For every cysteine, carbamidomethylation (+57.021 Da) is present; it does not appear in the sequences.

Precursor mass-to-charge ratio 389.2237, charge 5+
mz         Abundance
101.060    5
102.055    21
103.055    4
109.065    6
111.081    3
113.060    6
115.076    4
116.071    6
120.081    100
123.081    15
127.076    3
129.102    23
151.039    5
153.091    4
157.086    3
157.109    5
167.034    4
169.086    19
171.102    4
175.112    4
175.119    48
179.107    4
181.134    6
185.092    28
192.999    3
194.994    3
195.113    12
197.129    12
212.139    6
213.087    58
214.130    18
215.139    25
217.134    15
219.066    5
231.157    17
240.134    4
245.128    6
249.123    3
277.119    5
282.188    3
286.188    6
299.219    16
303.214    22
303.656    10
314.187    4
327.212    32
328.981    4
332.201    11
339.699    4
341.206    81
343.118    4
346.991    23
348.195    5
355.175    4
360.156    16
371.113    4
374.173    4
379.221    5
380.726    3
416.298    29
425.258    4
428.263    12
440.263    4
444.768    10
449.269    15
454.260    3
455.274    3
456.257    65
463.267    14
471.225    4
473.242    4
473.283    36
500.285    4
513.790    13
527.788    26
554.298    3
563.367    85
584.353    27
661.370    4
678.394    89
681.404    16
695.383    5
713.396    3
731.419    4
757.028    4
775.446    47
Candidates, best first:
  RGIEKPPFELPDFIKR - 0.99
Calculated monoisotopic mass: 1941.0836 Da
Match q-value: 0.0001
Matched peaks: y(1) at 175.12, y(2) at 303.21, y(3) at 416.30, y(4) at 563.37, y(4)^2+ at 282.19, y(5) at 678.39, y(5)^2+ at 339.70, y(6) at 775.45, y(7)^2+ at 444.77, b(2) at 214.13, b(3) at 327.21, b(4) at 456.26, b(5) at 584.35, b(6) at 681.40, b(6)^2+ at 341.21, b(8)^2+ at 463.27, b(9)^2+ at 527.79, y(1)-H2O at 157.11, y(2)-NH3 at 286.19, y(5)-NH3 at 661.37, y(6)-H2O^2+ at 379.22, y(8)-H2O^2+ at 500.29, b(6)-H2O^2+ at 332.20, b(7)-H2O^2+ at 380.73, b(8)-H2O^2+ at 454.26, a(3) at 299.22, a(4) at 428.26, internal PD-CO at 185.09, internal PP at 195.11, internal PD at 213.09, internal PF-CO at 217.13, internal PF at 245.13, internal FE-CO at 249.12, internal FE at 277.12, internal PDF at 360.16, internal PFE at 374.17, internal PPFE at 471.23, internal LPDF at 473.24, immonium E at 102.06, immonium F at 120.08

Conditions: Cleavage enzyme: trypsin. Method used for fragmentation: HCD.